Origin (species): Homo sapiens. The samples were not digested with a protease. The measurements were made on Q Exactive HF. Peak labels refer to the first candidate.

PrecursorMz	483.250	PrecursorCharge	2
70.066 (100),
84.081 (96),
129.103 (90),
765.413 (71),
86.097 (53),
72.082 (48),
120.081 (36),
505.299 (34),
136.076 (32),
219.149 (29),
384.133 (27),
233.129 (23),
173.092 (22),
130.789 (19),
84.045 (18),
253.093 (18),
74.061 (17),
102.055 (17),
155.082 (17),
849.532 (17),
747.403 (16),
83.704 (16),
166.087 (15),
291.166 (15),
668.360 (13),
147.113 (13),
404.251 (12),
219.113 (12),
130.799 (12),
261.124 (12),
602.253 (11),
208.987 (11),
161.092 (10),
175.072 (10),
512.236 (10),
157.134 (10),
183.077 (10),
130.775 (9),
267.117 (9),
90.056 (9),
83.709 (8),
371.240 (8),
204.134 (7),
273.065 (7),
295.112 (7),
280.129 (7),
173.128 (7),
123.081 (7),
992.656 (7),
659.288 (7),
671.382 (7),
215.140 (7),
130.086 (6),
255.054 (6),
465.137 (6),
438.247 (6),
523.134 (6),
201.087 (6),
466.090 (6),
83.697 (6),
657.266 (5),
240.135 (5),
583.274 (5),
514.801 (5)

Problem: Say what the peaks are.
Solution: y1+ at 147.113; y2+ at 204.134; y3+ at 291.166; y4+ at 404.251; y5+ at 505.299; y6+ at 668.360; y7+ at 765.413; b2+ at 201.087; y1-H2O+ at 129.103; y1-NH3+ at 130.086; y7-H2O+ at 747.403; b2-H2O+ at 183.077; b3-H2O+ at 280.129; a1+ at 102.055; a2+ at 173.092; P immonium at 70.066; T immonium at 74.061; E-H2O immonium at 84.045; K-NH3 immonium at 84.081; L/I immonium at 86.097; Y immonium at 136.076

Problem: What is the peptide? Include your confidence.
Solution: EAPYTLSGK
Match confidence: secure, 99%

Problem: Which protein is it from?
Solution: Dedicator of cytokinesis protein 11 (DOCK11, Q5JSL3), residues 1866 to 1874.